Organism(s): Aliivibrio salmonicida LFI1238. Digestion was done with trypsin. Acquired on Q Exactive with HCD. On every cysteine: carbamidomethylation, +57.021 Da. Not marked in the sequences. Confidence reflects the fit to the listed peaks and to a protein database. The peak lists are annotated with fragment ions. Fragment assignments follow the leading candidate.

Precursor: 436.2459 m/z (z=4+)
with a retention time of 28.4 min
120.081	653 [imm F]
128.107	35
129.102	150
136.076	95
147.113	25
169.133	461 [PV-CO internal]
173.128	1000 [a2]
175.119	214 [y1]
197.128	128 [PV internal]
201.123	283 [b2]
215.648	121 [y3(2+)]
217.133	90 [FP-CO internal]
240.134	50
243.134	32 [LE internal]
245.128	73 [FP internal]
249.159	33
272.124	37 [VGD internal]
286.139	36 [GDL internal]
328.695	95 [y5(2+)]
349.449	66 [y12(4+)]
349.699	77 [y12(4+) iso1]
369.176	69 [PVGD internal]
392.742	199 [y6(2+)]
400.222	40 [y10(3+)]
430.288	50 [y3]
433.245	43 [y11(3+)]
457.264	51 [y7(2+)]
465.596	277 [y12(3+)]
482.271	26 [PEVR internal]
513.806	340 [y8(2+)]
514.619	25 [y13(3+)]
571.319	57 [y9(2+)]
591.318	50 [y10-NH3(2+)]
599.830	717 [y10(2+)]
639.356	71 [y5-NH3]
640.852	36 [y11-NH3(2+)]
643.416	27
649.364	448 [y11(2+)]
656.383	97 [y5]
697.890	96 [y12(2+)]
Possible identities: {"SLFPVGDLEKPEVRR": "99%"}
Modified residues: none
Chemical formula: C78H128N22O23
Calculated mass: 1740.9523 Da
From protein: tRNA-specific 2-thiouridylase MnmA (trmU, B6EIL2)
Location: 174-188
Species: Aliivibrio salmonicida